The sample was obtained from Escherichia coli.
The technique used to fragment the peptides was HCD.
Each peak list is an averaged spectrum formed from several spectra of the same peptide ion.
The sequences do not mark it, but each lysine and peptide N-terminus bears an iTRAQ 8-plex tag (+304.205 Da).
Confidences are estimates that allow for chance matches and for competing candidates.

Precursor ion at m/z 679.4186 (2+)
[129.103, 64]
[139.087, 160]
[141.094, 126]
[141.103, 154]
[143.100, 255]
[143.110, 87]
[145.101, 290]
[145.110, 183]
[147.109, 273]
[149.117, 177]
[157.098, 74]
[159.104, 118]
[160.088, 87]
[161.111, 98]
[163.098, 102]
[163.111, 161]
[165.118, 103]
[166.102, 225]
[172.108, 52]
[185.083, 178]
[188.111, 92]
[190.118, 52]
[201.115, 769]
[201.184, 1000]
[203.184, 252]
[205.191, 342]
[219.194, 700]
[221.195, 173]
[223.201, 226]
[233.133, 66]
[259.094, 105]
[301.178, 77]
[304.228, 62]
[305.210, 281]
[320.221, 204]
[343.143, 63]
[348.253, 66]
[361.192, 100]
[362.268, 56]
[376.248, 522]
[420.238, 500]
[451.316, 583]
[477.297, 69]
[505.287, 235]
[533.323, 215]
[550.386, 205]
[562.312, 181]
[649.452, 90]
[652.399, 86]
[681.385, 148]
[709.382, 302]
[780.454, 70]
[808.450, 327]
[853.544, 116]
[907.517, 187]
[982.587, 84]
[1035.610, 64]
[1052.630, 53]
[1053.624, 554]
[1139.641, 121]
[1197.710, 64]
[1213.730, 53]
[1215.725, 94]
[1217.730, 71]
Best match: AEGFVVK
Estimated confidence: 99%
Bond coverage: 6 of 6
From protein: Outer membrane protein assembly factor BamA (bamA, P0A940)
Residues: 21-27
Taxon: Escherichia coli
Order taken from the database: none
Labelled peaks: [(305.210, "cleaved tag"), (348.253, "a1"), (376.248, "b1"), (451.316, "y1"), (477.297, "a2"), (505.287, "b2"), (550.386, "y2"), (562.312, "b3"), (649.452, "y3"), (681.385, "a4"), (709.382, "b4"), (780.454, "a5"), (808.450, "b5"), (853.544, "y5"), (907.517, "b6"), (982.587, "y6")]